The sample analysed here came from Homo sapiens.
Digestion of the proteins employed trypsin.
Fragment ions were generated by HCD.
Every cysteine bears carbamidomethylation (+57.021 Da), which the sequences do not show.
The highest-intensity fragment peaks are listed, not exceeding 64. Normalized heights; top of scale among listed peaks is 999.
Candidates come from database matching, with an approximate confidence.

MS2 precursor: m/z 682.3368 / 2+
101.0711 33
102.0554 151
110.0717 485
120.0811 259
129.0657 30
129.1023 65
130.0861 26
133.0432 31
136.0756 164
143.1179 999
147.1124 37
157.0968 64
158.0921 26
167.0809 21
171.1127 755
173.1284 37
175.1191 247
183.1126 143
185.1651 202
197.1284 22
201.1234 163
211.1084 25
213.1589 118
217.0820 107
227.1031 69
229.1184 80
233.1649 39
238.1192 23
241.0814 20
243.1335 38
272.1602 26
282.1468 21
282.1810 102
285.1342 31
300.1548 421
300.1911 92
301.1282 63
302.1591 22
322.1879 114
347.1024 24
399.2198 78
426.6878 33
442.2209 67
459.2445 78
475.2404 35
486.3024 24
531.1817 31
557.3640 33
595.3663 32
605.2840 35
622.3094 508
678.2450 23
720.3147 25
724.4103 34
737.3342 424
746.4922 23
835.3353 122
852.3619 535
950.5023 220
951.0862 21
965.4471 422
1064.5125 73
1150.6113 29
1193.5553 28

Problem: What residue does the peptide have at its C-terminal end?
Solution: Arginine, R.

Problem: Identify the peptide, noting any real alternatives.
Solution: GLEVIN[+0.9840]DYHFR, probability 99%

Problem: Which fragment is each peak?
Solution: y1+ = 175.1191, y2+ = 322.1879, y3+ = 459.2445, y4+ = 622.3094, y5+ = 737.3342, y6+ = 852.3619, y6++ = 426.6878, y7+ = 965.4471, y8+ = 1064.5125, y9+ = 1193.5553, b2+ = 171.1127, b3+ = 300.1548, b4+ = 399.2198, y1-NH3+ = 158.0921, y3-NH3+ = 442.2209, y4-NH3+ = 605.2840, y5-NH3+ = 720.3147, y6-NH3+ = 835.3353, b3-H2O+ = 282.1468, a2+ = 143.1179, a3+ = 272.1602, int. VI-CO = 185.1651, int. EV-CO = 201.1234, int. EV-H2O = 211.1084, int. VI = 213.1589, int. EV = 229.1184, int. LE = 243.1335, int. HF = 285.1342, int. YH = 301.1282, int. N[+0.9840]DYH = 531.1817, imm E = 102.0554, imm H = 110.0717, imm F = 120.0811, imm Y = 136.0756